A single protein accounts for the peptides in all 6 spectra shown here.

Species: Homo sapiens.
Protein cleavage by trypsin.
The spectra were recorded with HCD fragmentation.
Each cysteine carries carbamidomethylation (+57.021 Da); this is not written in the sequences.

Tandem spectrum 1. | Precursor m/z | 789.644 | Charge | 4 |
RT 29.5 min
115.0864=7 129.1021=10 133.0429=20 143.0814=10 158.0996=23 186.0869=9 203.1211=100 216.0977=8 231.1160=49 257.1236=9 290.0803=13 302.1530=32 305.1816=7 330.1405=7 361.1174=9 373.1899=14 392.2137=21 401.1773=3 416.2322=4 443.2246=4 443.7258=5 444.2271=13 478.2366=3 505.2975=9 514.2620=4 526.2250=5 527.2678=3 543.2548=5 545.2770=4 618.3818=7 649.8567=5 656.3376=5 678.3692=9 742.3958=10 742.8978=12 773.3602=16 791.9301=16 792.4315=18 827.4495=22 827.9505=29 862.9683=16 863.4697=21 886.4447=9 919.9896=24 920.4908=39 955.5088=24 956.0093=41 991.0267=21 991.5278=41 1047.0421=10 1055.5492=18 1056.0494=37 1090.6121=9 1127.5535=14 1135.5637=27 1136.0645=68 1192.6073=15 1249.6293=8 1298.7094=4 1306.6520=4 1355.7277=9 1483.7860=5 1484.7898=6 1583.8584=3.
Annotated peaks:
y3 +SAK 305.1816
y4 +S 392.2137
y5 +I 505.2975
y6 +L 618.3818
y10 1090.6121
y12 +HA 1298.7094
y12++ 649.8567
y13 +G 1355.7277
y13++ 678.3692
y14 +Q 1483.7860
y14++ 742.3958
y15++ +V 791.9301
y16++ +A 827.4495
y17++ +A 862.9683
y18++ +N 919.9896
y19++ +A 955.5088
y20++ +A 991.0267
y21++ +E 1055.5492
y22++ +C 1135.5637
b2 +MV 231.1160
b3 +A 302.1530
b4 +A 373.1899
b5 +A 444.2271
b6 +T 545.2770
b8 +NN 773.3602
b9 +L 886.4447
y1-H2O 129.1021
y21-NH3++ 1047.0421
b6-H2O 527.2678
a2 203.1211
a5 416.2322
internal-AA-CO 115.0864
internal-AA 143.0814
internal-AN 186.0869
internal-TN 216.0977
internal-AAN 257.1236
internal-CE 290.0803
internal-TNN 330.1405
internal-CEA 361.1174
internal-ATNN 401.1773
internal-TNNL 443.2246
immonium C(cam) 133.0429
y14++ iso1 742.8978
y15++ iso1 792.4315
y16++ iso1 827.9505
y17++ iso1 863.4697
y18++ iso1 920.4908
y19++ iso1 956.0093
y20++ iso1 991.5278
y21++ iso1 1056.0494
y22++ iso1 1136.0645
y14 iso1 1484.7898
Sequences that fit:
* MVAAATNNLCEAANAAVQGHASQEKLISSAK 99%

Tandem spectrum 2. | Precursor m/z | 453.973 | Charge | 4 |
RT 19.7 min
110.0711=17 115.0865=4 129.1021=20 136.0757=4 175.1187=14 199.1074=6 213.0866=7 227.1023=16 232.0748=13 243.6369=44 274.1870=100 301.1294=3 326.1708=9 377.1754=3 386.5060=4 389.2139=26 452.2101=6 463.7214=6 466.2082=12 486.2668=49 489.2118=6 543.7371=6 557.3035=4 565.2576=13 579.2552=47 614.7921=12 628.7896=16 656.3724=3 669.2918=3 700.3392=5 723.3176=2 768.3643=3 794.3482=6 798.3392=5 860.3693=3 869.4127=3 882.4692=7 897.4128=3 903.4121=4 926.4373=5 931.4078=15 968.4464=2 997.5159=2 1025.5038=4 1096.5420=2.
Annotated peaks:
y1 +R 175.1187
y2 +V 274.1870
y3 +D 389.2139
y4 +P 486.2668
y4++ 243.6369
y5 +A 557.3035
y6 +V 656.3724
y8 +PE 882.4692
b2 +AC 232.0748
b4 +KE 489.2118
b7 +AAY 794.3482
b8 +H 931.4078
b8++ 466.2082
b10++ +PE 579.2552
b10+++ 386.5060
b11++ +V 628.7896
a8 903.4121
internal-PE-CO 199.1074
internal-PD 213.0866
internal-PE 227.1023
internal-YH 301.1294
internal-PEV 326.1708
immonium H 110.0711
immonium Y 136.0757
Sequences that fit:
* ACKEAAYHPEVAPDVR 99%

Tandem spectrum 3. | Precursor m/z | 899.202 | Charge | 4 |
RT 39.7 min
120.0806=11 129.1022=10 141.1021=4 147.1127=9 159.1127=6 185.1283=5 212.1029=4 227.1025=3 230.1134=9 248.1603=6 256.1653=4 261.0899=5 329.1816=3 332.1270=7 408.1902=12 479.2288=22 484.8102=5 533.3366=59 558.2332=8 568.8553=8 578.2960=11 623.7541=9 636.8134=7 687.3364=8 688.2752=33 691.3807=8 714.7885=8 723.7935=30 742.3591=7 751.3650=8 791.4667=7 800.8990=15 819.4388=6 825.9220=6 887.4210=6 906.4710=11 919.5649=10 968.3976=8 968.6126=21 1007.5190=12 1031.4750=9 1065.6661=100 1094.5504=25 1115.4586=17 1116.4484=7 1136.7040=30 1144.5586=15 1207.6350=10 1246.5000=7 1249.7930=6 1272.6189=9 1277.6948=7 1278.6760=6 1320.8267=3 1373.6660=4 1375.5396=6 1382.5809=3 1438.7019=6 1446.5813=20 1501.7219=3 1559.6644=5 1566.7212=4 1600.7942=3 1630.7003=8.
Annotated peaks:
y1 +K 147.1127
y2 +T 248.1603
y3 +C 408.1902
y4 +A 479.2288
y5 +V 578.2960
y6 +L 691.3807
y7 +Q 819.4388
y8 +S 906.4710
y9 +T 1007.5190
y10 +S 1094.5504
y11 +L 1207.6350
y12 +A 1278.6760
y13 +C 1438.7019
b8 887.4210
b10 +SG 1031.4750
b11 +L 1144.5586
b12 +Q 1272.6189
b12++ 636.8134
b13 +T 1373.6660
b13++ 687.3364
b14 +Q 1501.7219
b14++ 751.3650
b15 +V 1600.7942
b15++ 800.8990
y1-H2O 129.1022
b14-H2O++ 742.3591
a2 159.1127
internal-IAA 256.1653
internal-TQV 329.1816
Sequences that fit:
* SVAQRTEDSGLQTQVIAAATQCALSTSQLVACTK 99%

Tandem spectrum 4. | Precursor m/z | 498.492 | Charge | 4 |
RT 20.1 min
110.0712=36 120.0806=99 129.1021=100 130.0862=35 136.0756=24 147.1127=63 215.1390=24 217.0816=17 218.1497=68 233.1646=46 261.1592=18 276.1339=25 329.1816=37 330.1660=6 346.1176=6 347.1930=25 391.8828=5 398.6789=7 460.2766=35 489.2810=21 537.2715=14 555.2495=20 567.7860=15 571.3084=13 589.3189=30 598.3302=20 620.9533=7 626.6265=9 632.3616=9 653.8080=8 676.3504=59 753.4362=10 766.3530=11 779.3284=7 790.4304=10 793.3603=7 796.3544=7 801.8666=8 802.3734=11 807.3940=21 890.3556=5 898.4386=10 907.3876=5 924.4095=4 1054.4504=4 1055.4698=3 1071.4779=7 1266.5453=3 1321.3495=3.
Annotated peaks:
y1 +K 147.1127
y2 +A 218.1497
y3 +E 347.1930
y4 +I 460.2766
y5 +E 589.3189
y6 +S 676.3504
y7 +M 807.3940
y11 1266.5453
y14++ +AHK 801.8666
y16+++ +FQ 626.6265
b2 +IF 261.1592
y1-H2O 129.1021
y1-NH3 130.0862
y3-H2O 329.1816
y3-NH3 330.1660
y5-H2O 571.3084
y14-NH3++ 793.3603
a2 233.1646
internal-SE 217.0816
internal-FQ 276.1339
internal-CGQ 346.1176
immonium H 110.0712
immonium F 120.0806
y14++ iso1 802.3734
Sequences that fit:
* IFQAHKNCGQMSEIEAK 99%

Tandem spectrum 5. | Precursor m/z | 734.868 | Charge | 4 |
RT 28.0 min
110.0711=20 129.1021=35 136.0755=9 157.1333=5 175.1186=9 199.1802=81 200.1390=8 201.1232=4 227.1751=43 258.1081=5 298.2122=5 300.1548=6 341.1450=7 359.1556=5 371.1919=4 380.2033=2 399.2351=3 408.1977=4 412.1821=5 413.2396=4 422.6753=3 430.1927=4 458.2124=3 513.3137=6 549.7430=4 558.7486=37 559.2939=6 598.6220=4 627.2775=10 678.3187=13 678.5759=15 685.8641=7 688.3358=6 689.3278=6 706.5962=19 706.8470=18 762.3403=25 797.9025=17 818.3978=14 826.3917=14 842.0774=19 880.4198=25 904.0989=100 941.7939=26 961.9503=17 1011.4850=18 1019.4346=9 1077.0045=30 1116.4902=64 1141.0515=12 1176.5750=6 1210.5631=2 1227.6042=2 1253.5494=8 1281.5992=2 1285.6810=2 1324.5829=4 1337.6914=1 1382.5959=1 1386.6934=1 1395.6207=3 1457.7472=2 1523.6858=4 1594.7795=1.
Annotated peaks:
y1 +R 175.1186
y4 +QQQ 559.2939
y5 +E 688.3358
y8 +DSE 1019.4346
y9 +P 1116.4902
y9++ 558.7486
y10 +H 1253.5494
y10++ 627.2775
y11 +A 1324.5829
y12 +A 1395.6207
y14 +GA 1523.6858
y14++ 762.3403
y15++ +K 826.3917
y17+++ +AA 598.6220
y18++ +E 961.9503
y19++ +V 1011.4850
y20++ +M 1077.0045
y21++ +K 1141.0515
y22++ +A 1176.5750
y23+++ +T 818.3978
y24+++ +A 842.0774
y25+++ +D 880.4198
y26+++ +A 904.0989
y27+++ +L 941.7939
y27++++ 706.5962
b2 +IL 227.1751
b3 +A 298.2122
b4 +D 413.2396
b13 1285.6810
y9-H2O++ 549.7430
a2 199.1802
internal-AK 200.1390
internal-EQ 258.1081
internal-LAD 300.1548
internal-ADAT 359.1556
internal-LADA 371.1919
immonium H 110.0711
y27++++ iso1 706.8470
Sequences that fit:
* ILADATAKMVEAAKGAAAHPDSEEQQQR 99%

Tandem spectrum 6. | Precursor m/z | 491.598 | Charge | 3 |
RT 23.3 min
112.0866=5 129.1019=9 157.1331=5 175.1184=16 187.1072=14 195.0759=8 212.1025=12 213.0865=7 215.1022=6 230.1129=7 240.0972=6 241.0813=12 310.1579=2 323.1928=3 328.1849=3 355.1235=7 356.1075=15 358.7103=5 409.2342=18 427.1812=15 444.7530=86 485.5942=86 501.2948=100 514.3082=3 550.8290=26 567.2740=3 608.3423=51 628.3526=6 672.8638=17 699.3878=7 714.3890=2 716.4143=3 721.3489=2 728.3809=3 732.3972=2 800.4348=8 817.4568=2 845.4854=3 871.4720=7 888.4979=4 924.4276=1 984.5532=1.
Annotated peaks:
y1 +R 175.1184
y5++ 323.1928
y6 +A 716.4143
y6++ 358.7103
y7 +T 817.4568
y7++ 409.2342
y8 +A 888.4979
y8++ 444.7530
y9++ +I 501.2948
y10++ +V 550.8290
y11++ +D 608.3423
y12++ +E 672.8638
y4-NH3 514.3082
y5-NH3 628.3526
y6-NH3 699.3878
y7-NH3 800.4348
y8-NH3 871.4720
y9-NH3 984.5532
b2-H2O 240.0972
b2-NH3 241.0813
b3-H2O 355.1235
b3-NH3 356.1075
b5-H2O 567.2740
a2 230.1129
precursor-H2O+++ 485.5942
internal-DV-CO 187.1072
internal-DV 215.1022
internal-DVI 328.1849
immonium R-NH3 112.0866
Sequences that fit:
* QEDVIATANLSRR 99%

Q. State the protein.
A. Talin-1 (TLN1, Q9Y490).